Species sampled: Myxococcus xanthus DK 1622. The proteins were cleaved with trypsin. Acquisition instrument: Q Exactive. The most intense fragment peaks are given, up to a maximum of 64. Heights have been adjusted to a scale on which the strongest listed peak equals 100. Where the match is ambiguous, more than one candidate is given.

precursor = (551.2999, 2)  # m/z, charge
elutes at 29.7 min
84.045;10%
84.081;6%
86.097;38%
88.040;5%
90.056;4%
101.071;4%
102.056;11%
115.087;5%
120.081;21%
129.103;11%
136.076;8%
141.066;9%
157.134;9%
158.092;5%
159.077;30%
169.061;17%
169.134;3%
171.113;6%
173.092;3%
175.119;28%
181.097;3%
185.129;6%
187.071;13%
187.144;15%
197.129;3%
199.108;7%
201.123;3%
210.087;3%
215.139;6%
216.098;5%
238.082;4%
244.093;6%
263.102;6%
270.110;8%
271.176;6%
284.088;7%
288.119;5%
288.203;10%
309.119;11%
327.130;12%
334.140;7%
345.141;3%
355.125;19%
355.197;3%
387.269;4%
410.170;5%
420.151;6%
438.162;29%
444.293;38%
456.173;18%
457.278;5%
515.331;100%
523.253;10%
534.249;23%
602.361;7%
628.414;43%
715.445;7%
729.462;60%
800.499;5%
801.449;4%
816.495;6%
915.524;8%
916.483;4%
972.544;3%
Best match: EGN[Deamidated]ATIAGVIR - secure, 99%
Mods: deamidation on N3; Formula: C46H80N14O17; Mass error: +2.4 ppm; Matched intensity: 68%; Source protein: Uncharacterized protein (MXAN_7212, Q1CW98); Position in protein: 38-48; Organism: Myxococcus xanthus; Residues whose order the peaks leave open: none
Fragment assignments: [(84.045, "imm(E-H2O)"), (86.097, "imm(L/I)"), (102.056, "a1"), (157.134, "int IA-CO"), (158.092, "y1-NH3"), (159.077, "a2"), (169.061, "b2-H2O"), (173.092, "int AT"), (175.119, "y1"), (185.129, "int IA"), (187.071, "b2"), (187.144, "int TI-CO"), (197.129, "int TI-H2O"), (215.139, "int TI"), (244.093, "int GN[Deamidated]A"), (270.110, "int N[Deamidated]AT-H2O"), (271.176, "y2-NH3"), (284.088, "b3-H2O"), (288.119, "int N[Deamidated]AT"), (288.203, "y2"), (345.141, "int GN[Deamidated]AT"), (355.125, "b4-H2O"), (387.269, "y3"), (444.293, "y4"), (456.173, "b5-H2O"), (515.331, "y5"), (628.414, "y6"), (729.462, "y7"), (800.499, "y8"), (915.524, "y9"), (972.544, "y10")]